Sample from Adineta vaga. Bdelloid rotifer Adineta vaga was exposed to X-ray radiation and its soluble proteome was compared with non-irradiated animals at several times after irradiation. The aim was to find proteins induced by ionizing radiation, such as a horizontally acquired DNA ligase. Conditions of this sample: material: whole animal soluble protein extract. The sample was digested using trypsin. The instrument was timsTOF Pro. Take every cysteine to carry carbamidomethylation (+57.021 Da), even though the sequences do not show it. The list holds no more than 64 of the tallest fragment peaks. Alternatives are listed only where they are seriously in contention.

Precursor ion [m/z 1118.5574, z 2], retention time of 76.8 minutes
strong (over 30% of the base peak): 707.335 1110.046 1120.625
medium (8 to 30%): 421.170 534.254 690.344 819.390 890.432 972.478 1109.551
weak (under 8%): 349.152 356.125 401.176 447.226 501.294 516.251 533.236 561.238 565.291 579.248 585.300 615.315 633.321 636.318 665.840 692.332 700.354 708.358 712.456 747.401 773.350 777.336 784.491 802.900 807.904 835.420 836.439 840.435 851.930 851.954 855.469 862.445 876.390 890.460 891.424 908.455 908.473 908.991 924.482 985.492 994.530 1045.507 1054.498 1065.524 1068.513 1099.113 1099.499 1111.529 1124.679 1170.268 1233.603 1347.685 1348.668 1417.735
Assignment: SFADLVGEALNFHKPGENYK
Probability: 99%
Theoretical neutral mass: 2235.0960 Da
Assignments: 421.170 (b(4)+) | 447.226 (internal FADL) | 516.251 (b(5)-H2O+) | 534.254 (b(5)+) | 615.315 (b(6)-H2O+) | 633.321 (b(6)+) | 690.344 (b(7)+) | 692.332 (b(13)-H2O++) | 700.354 (y(12)-H2O++) | 707.335 (y(6)+) | 819.390 (b(8)+) | 835.420 (y(7)+) | 851.930 (y(15)++) | 890.432 (b(9)+) | 908.473 (y(16)++) | 972.478 (y(8)+) | 985.492 (b(10)-H2O+) | 1045.507 (b(19)++) | 1109.551 (prec-H2O++) | 1110.046 (prec-NH3++) | 1233.603 (y(10)+) | 1417.735 (y(12)+)